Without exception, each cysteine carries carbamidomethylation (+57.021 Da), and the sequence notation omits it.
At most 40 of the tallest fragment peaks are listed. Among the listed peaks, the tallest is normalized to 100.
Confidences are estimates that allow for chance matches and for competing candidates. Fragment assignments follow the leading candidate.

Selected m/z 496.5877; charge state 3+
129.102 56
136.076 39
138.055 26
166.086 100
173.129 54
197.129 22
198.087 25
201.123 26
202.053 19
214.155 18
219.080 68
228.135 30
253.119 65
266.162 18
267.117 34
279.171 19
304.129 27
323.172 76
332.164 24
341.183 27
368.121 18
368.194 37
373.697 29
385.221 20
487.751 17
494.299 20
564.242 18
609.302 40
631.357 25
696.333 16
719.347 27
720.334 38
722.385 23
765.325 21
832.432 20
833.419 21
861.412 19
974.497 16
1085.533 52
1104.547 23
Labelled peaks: 166.086 y1+, 253.119 y2+, 494.299 y4+, 631.357 y5+, 373.697 y6++, 861.412 y7+, 974.497 y8+, 487.751 y8++, 1085.533 y9-NH3+, 368.194 b4-H2O+, 1104.547 b10-H2O+, 368.121 int. DDH
Plausible peptides: {"QGTVQLDDHKISF": "very high, 99%"}
Mods: none
Formula: C65H102N18O22
Theoretical neutral mass: 1486.7416 Da
Error: -0.2 ppm
Bonds covered: 7 of 12
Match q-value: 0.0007
Protein match: Vitellogenin-1 (vit-1, P55155)
Protein positions: 1591-1603
Species: Caenorhabditis elegans
Observed mass: 1486.741 Da

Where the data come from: Organism of origin: Caenorhabditis elegans. The sample: strain: syp-4::ha(ie29); gfp::cosa-1(meIs8); genotype: HA-tagged SYP-4, GFP-tagged COSA-1; material: meiotic nuclei from germline; time: young adult (48 hours after L1); medium: peptone-enriched nematode growth medium with E. coli OP50; treatment: bait: anti-HA antibody (SYP-4::HA); extract: anti-HA immunoprecipitation, in-gel digestion. Proteins were cut into peptides with chymotrypsin.